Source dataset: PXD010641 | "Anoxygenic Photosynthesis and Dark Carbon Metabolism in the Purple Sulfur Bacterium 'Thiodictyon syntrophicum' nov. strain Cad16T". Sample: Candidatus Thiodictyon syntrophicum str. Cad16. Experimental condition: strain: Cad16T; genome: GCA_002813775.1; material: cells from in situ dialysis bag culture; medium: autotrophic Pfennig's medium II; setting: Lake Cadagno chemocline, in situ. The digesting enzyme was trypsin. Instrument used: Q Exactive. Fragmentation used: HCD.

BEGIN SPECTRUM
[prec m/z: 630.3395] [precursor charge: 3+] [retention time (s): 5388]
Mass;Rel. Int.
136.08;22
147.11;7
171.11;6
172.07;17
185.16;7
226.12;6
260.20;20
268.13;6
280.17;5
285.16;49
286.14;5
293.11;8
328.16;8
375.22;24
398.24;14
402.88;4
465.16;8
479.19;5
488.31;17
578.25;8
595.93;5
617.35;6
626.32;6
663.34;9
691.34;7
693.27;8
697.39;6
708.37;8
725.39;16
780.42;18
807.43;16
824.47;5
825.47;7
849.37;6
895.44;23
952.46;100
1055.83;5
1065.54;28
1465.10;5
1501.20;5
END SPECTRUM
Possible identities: {"NGLINGGVVIGDYEIDLK": "near certain, 99%"}
Chemical formula: C84H137N21O28
Precursor mass error: +1.3 ppm
Cleavages seen: 14 of 17
Species: Candidatus Thiodictyon
Neutral mass: 1887.997 Da
Residues the ladder does not order: N1-G2, N5-G7
Explained peaks: y1+ 147.11, y2+ 260.20, y3+ 375.22, y4+ 488.31, y5+ 617.35, y6+ 780.42, y7+ 895.44, y8+ 952.46, y9+ 1065.54, b2+ 172.07, b3+ 285.16, b4+ 398.24, b7+ 626.32, b8+ 725.39, b9+ 824.47, b3-NH3+ 268.13, b8-NH3+ 708.37, b9-NH3+ 807.43, a8+ 697.39, internal GL 171.11, internal IGD 286.14, internal YE 293.11, internal NGGV 328.16, internal GDYE 465.16, Imm-Y 136.08